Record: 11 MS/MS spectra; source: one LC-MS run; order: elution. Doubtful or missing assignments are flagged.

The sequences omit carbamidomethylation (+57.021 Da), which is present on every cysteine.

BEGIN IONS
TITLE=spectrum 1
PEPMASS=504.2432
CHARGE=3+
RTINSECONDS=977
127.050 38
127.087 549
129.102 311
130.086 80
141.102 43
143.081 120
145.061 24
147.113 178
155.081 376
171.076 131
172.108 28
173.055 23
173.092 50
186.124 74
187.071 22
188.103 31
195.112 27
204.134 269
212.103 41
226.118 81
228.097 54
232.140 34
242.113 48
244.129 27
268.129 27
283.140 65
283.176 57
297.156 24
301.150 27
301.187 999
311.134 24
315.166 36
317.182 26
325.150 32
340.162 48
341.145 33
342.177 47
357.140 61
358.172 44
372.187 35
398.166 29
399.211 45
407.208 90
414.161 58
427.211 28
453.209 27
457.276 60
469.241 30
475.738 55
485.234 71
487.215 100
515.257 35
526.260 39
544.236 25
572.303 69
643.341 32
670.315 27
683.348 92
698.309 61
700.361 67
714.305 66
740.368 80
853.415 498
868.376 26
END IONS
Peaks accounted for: 147.113 -> y(1) +K, 204.134 -> y(2) +G, 301.187 -> y(3) +P, 457.276 -> y(5) +GV, 572.303 -> y(6) +D, 643.341 -> y(7) +A, 700.361 -> y(8) +G, 407.208 -> y(9)^2+ +P[Oxidation], 485.234 -> y(16)^3+, 173.055 -> b(2) +GD, 301.150 -> b(3) +K, 358.172 -> b(4) +G, 487.215 -> b(5) +E, 698.309 -> b(8) +PGG, 868.376 -> b(10) +P[Oxidation]G, 129.102 -> y(1)-H2O, 130.086 -> y(1)-NH3, 186.124 -> y(2)-H2O, 283.176 -> y(3)-H2O, 283.140 -> b(3)-H2O, 340.162 -> b(4)-H2O, 341.145 -> b(4)-NH3, 171.076 -> b(4)-NH3^2+, 145.061 -> a(2), 670.315 -> a(8), 127.087 -> int PG-CO, 155.081 -> int PG, 187.071 -> int GE, 212.103 -> int PGG, 228.097 -> int GGP[Oxidation], 242.113 -> int P[Oxidation]GA, 244.129 -> int DK, 297.156 -> int KGE-H2O, 315.166 -> int KGE, 325.150 -> int PGGP[Oxidation], 357.140 -> int P[Oxidation]GAD, 414.161 -> int P[Oxidation]GADG, 453.209 -> int PGGP[Oxidation]GA
Proposed peptide: GDKGEPGGP[Oxidation]GADGVPGK (40%); or GDKGEP[Oxidation]GGPGADGVPGK (35%); or other (25%)
The peaks do not settle the modification site.

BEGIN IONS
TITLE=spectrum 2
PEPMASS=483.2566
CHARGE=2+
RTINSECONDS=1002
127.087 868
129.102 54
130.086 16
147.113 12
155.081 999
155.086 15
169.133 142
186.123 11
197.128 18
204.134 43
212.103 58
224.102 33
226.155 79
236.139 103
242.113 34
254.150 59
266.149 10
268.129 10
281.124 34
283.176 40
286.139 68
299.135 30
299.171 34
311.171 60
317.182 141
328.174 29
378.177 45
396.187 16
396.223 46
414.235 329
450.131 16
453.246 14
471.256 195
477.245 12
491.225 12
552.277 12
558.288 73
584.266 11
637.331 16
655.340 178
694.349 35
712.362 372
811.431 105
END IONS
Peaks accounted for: 147.113 -> y(1) +K, 204.134 -> y(2) +G, 317.182 -> y(3) +P[Oxidation], 414.235 -> y(4) +P, 471.256 -> y(5) +G, 558.288 -> y(6) +S, 655.340 -> y(7) +P, 328.174 -> y(7)^2+, 712.362 -> y(8) +G, 811.431 -> y(9) +V, 155.081 -> b(2) +GP, 254.150 -> b(3) +V, 311.171 -> b(4) +G, 552.277 -> b(7) +PSG, 129.102 -> y(1)-H2O, 130.086 -> y(1)-NH3, 186.123 -> y(2)-H2O, 299.171 -> y(3)-H2O, 396.223 -> y(4)-H2O, 637.331 -> y(7)-H2O, 694.349 -> y(8)-H2O, 236.139 -> b(3)-H2O, 477.245 -> b(6)-H2O, 127.087 -> a(2), 226.155 -> a(3), 283.176 -> a(4), 169.133 -> int PV-CO, 197.128 -> int PV, 224.102 -> int GPS-H2O, 242.113 -> int GPS, 268.129 -> int GPP[Oxidation], 299.135 -> int GPSG
Proposed peptide: GPVGPSGPP[Oxidation]GK (75%); or other (25%)

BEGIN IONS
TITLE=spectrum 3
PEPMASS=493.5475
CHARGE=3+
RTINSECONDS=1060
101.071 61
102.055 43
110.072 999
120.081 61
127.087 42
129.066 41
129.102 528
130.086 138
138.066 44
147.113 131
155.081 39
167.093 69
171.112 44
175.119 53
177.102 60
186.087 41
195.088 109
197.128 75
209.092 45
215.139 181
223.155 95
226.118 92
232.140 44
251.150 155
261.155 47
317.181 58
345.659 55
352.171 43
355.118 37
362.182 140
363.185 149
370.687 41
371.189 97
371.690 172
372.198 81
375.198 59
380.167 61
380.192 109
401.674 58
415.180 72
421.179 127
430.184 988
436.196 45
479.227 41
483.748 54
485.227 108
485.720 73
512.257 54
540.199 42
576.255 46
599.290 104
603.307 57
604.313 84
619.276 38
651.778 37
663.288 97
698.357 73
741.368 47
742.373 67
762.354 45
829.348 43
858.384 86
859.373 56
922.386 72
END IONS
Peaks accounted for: none
Proposed peptide: unidentified

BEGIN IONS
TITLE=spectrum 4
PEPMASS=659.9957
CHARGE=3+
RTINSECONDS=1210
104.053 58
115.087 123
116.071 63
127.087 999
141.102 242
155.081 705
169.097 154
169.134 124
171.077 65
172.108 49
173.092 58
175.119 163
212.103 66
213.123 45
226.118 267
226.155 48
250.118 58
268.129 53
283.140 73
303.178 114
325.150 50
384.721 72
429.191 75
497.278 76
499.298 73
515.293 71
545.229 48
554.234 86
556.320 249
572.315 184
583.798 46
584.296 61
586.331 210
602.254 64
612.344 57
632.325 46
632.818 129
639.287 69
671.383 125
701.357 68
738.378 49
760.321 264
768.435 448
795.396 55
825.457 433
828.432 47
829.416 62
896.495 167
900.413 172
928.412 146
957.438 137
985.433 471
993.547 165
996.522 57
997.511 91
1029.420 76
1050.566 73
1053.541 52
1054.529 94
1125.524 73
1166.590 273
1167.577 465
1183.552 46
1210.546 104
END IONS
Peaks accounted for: 175.119 -> y(1) +R, 303.178 -> y(3) +GA, 515.293 -> y(5) +P[Oxidation]V, 572.315 -> y(6) +G, 671.383 -> y(7) +V, 768.435 -> y(8) +P, 384.721 -> y(8)^2+, 825.457 -> y(9) +G, 896.495 -> y(10) +A, 993.547 -> y(11) +P, 497.278 -> y(11)^2+, 1050.566 -> y(12) +G, 602.254 -> b(6), 760.321 -> b(8) +TG, 429.191 -> b(9)^2+ +P, 928.412 -> b(10) +A, 985.433 -> b(11) +G, 1210.546 -> b(14) +PAG, 900.413 -> a(10), 957.438 -> a(11), 226.118 -> int GPA, 283.140 -> int GPAG
Proposed peptide: SGDRGETGPAGPAGPVGP[Oxidation]VGAR (65%); or other (35%)

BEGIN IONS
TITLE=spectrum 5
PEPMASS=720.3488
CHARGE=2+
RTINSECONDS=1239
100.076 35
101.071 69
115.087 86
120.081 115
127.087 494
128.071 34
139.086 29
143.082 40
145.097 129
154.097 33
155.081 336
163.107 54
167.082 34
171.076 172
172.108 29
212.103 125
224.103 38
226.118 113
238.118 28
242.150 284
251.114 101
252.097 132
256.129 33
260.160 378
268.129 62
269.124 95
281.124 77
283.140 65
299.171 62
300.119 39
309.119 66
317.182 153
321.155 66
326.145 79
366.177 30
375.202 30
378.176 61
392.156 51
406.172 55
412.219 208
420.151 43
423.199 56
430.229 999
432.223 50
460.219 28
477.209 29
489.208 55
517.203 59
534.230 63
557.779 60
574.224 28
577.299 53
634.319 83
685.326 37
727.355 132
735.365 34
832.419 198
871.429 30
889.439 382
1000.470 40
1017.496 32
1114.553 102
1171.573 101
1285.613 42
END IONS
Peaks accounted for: 260.160 -> y(2) +P[Oxidation]K, 317.182 -> y(3) +G, 430.229 -> y(4) +P[Oxidation], 577.299 -> y(5) +F, 634.319 -> y(6) +G, 735.365 -> y(7) +T, 832.419 -> y(8) +P, 889.439 -> y(9) +G, 1017.496 -> y(10) +Q, 1114.553 -> y(11) +P, 557.779 -> y(11)^2+, 1171.573 -> y(12) +G, 1285.613 -> y(13) +N, 155.081 -> b(2) +GP, 269.124 -> b(3) +N, 326.145 -> b(4) +G, 423.199 -> b(5) +P, 242.150 -> y(2)-H2O, 299.171 -> y(3)-H2O, 412.219 -> y(4)-H2O, 871.429 -> y(9)-H2O, 1000.470 -> y(10)-NH3, 251.114 -> b(3)-H2O, 252.097 -> b(3)-NH3, 309.119 -> b(4)-NH3, 406.172 -> b(5)-NH3, 534.230 -> b(6)-NH3, 127.087 -> a(2), 143.082 -> int P[Oxidation]G-CO, 171.076 -> int P[Oxidation]G, 212.103 -> int PN, 226.118 -> int PQ, 238.118 -> int GPT-H2O, 256.129 -> int GPT, 283.140 -> int GPQ, 366.177 -> int PNGP, 101.071 -> Imm-Q, 120.081 -> Imm-F
Proposed peptide: GPNGPQGPTGFP[Oxidation]GP[Oxidation]K (75%); or other (25%)

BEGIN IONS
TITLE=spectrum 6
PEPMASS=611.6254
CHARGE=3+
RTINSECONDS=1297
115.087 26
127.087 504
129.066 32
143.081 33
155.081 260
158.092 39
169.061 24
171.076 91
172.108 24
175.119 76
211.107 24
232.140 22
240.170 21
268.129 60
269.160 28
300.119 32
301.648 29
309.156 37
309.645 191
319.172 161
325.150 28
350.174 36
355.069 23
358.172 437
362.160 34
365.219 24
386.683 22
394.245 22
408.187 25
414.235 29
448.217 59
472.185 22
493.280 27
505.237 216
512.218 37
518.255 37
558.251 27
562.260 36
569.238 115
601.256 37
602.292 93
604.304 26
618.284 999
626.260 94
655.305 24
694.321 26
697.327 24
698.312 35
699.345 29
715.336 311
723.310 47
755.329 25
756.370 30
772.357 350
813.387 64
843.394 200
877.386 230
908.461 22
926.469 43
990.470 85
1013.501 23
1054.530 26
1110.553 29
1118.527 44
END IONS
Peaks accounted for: 175.119 -> y(1) +R, 232.140 -> y(2) +G, 319.172 -> y(3) +S, 448.217 -> y(4) +E, 505.237 -> y(5) +G, 618.284 -> y(6) +P[Oxidation], 309.645 -> y(6)^2+, 715.336 -> y(7) +P, 358.172 -> y(7)^2+, 772.357 -> y(8) +G, 386.683 -> y(8)^2+, 843.394 -> y(9) +A, 1013.501 -> y(11) +GL, 1110.553 -> y(12) +P, 604.304 -> y(13)^2+ +P, 155.081 -> b(2) +GP, 268.129 -> b(3) +P[Oxidation], 325.150 -> b(4) +G, 569.238 -> b(6) +PM[Oxidation], 626.260 -> b(7) +G, 723.310 -> b(8) +P, 877.386 -> b(10) +PG, 990.470 -> b(11) +L, 1118.527 -> b(13) +AG, 158.092 -> y(1)-NH3, 601.256 -> y(6)-NH3, 697.327 -> y(7)-H2O, 698.312 -> y(7)-NH3, 755.329 -> y(8)-NH3, 562.260 -> b(7)-CH4SO, 756.370 -> b(9)-CH4SO, 813.387 -> b(10)-CH4SO, 926.469 -> b(11)-CH4SO, 1054.530 -> b(13)-CH4SO, 127.087 -> a(2), 129.066 -> int AG, 143.081 -> int P[Oxidation]G-CO, 171.076 -> int P[Oxidation]G, 211.107 -> int PP[Oxidation], 300.119 -> int P[Oxidation]GE, 309.156 -> int GPPG, 365.219 -> int PPGL, 472.185 -> int P[Oxidation]GPM[Oxidation]G, 493.280 -> int PPGLAG, 512.218 -> int PP[Oxidation]GPM[Oxidation]
Proposed peptide: GPP[Oxidation]GPM[Oxidation]GPPGLAGPP[Oxidation]GESGR (40%); or GPP[Oxidation]GP[Oxidation]MGPPGLAGPP[Oxidation]GESGR (30%); or other (30%)
The peaks do not settle the modification site.

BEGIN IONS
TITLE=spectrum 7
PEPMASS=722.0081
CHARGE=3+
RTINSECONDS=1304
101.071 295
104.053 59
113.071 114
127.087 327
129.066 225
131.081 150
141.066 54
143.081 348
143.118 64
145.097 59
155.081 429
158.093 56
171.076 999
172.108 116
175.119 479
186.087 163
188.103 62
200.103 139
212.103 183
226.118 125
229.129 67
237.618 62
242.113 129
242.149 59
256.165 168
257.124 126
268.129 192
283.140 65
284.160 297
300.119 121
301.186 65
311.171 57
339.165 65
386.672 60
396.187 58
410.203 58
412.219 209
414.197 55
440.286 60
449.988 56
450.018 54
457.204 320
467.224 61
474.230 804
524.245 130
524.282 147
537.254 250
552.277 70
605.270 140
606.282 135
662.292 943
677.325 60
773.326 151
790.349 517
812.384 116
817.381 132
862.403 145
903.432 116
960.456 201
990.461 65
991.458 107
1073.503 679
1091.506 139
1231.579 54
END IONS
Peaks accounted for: 175.119 -> y(1) +R, 474.230 -> y(4) +P[Oxidation]GE, 237.618 -> y(4)^2+, 605.270 -> y(5) +M, 662.292 -> y(6) +G, 790.349 -> y(7) +Q, 903.432 -> y(8) +L, 960.456 -> y(9) +G, 1073.503 -> y(10) +P[Oxidation], 537.254 -> y(10)^2+, 1231.579 -> y(12) +GT, 129.066 -> b(2) +GA, 200.103 -> b(3) +A, 257.124 -> b(4) +G, 467.224 -> b(6) +PP[Oxidation], 524.245 -> b(7) +G, 862.403 -> b(11), 990.461 -> b(13) +AG, 1091.506 -> b(14) +T, 158.093 -> y(1)-NH3, 457.204 -> y(4)-NH3, 773.326 -> y(7)-NH3, 386.672 -> y(7)-H2O^2+, 101.071 -> a(2), 172.108 -> a(3), 229.129 -> a(4), 127.087 -> int GP-CO, 143.081 -> int AA, 155.081 -> int GP, 171.076 -> int P[Oxidation]G, 186.087 -> int QG, 226.118 -> int AGP, 242.113 -> int P[Oxidation]GA, 242.149 -> int LQ, 268.129 -> int GPP[Oxidation], 284.160 -> int P[Oxidation]GL, 300.119 -> int P[Oxidation]GE, 339.165 -> int AGPP[Oxidation], 410.203 -> int PP[Oxidation]GAA, 412.219 -> int P[Oxidation]GLQ, 104.053 -> Imm-M
Proposed peptide: GAAGPP[Oxidation]GPP[Oxidation]GAAGTP[Oxidation]GLQGMP[Oxidation]GER (60%); or other (40%)

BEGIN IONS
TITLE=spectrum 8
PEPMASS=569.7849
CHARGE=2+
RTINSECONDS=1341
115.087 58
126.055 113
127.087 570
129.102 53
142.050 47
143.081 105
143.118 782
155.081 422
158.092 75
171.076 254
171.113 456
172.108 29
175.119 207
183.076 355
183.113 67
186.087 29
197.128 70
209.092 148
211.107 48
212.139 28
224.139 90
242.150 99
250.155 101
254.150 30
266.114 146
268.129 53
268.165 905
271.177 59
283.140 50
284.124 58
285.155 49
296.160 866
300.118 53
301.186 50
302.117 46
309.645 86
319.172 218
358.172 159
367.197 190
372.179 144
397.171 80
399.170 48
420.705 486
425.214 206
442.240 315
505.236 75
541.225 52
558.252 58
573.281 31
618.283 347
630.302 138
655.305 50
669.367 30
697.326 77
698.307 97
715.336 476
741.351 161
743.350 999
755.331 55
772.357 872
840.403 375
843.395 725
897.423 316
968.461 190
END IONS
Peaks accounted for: 175.119 -> y(1) +R, 442.240 -> y(4) +P[Oxidation]GP, 573.281 -> y(5) +M, 630.302 -> y(6) +G, 743.350 -> y(7) +P[Oxidation], 372.179 -> y(7)^2+, 840.403 -> y(8) +P, 420.705 -> y(8)^2+, 897.423 -> y(9) +G, 968.461 -> y(10) +A, 171.113 -> b(2) +GL, 242.150 -> b(3) +A, 158.092 -> y(1)-NH3, 425.214 -> y(4)-NH3, 224.139 -> b(3)-H2O, 143.118 -> a(2), 268.129 -> int GPP[Oxidation], 302.117 -> int P[Oxidation]GM, 399.170 -> int PP[Oxidation]GM
Proposed peptide: GLAGPP[Oxidation]GMP[Oxidation]GPR (35%); or other (65%)

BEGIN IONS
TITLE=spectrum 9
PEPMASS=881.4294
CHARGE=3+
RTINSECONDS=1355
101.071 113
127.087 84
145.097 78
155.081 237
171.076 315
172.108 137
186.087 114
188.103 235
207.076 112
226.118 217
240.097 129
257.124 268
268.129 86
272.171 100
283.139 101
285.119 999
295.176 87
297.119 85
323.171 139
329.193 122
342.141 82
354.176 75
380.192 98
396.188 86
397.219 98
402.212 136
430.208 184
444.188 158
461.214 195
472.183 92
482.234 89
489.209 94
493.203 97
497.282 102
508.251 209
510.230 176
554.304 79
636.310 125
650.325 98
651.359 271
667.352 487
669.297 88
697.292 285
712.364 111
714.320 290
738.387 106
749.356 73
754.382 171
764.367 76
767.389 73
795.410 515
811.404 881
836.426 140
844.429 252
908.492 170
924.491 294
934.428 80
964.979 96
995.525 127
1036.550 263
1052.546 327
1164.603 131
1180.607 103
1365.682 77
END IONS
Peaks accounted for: none
Proposed peptide: no peptide assigned

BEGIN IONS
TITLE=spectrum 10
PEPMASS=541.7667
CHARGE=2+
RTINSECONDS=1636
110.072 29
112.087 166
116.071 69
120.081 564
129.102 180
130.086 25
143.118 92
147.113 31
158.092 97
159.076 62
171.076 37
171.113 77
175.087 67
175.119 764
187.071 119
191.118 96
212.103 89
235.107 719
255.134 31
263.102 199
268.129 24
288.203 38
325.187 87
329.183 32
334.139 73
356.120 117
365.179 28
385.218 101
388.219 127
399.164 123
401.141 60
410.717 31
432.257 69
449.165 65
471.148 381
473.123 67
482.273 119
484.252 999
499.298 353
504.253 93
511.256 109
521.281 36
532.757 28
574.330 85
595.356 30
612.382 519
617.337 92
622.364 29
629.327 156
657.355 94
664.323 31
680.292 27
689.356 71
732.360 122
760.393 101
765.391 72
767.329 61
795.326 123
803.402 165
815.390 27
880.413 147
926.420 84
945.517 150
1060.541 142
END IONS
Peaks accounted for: none
Proposed peptide: none found

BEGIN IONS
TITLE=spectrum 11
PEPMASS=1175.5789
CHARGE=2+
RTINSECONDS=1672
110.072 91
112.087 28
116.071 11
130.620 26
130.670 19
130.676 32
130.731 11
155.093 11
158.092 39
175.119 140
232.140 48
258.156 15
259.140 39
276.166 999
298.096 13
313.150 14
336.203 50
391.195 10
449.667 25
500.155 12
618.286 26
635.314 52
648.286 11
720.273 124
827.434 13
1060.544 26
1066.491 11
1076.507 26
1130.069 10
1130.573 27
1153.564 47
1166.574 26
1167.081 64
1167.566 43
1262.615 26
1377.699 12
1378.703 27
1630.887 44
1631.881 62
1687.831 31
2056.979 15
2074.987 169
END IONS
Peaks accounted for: 175.119 -> y(1) +R, 276.166 -> y(2) +T, 391.195 -> y(3) +D, 635.314 -> y(5) +PF, 1060.544 -> y(9), 1630.887 -> y(15), 1076.507 -> y(19)^2+, 336.203 -> b(3) +VVH, 720.273 -> b(6) +CSD[Cation:Na], 2074.987 -> b(19), 158.092 -> y(1)-NH3, 258.156 -> y(2)-H2O, 259.140 -> y(2)-NH3, 618.286 -> y(5)-NH3, 2056.979 -> b(19)-H2O, 1166.574 -> precursor-H2O^2+, 298.096 -> int HC, 313.150 -> int PTN, 110.072 -> Imm-H, 112.087 -> Imm-R-NH3, 1167.081 -> precursor-H2O^2+ iso1, 1631.881 -> y(15) iso1
Proposed peptide: VVHCSDLGLTSVPTNIPFDTR plus a sodium ion in place of a proton (+21.982 Da), site not determined (40%); or other (60%)

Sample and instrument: Sample: Homo sapiens. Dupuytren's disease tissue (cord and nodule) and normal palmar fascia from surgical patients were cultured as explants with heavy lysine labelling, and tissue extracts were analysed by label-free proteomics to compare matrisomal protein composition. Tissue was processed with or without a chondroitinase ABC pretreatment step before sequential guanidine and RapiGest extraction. Sample details: material: Dupuytren's cord explant tissue; clinical group: Dupuytren's disease. The sample was digested using trypsin. What were the spectra measured on? Q Exactive.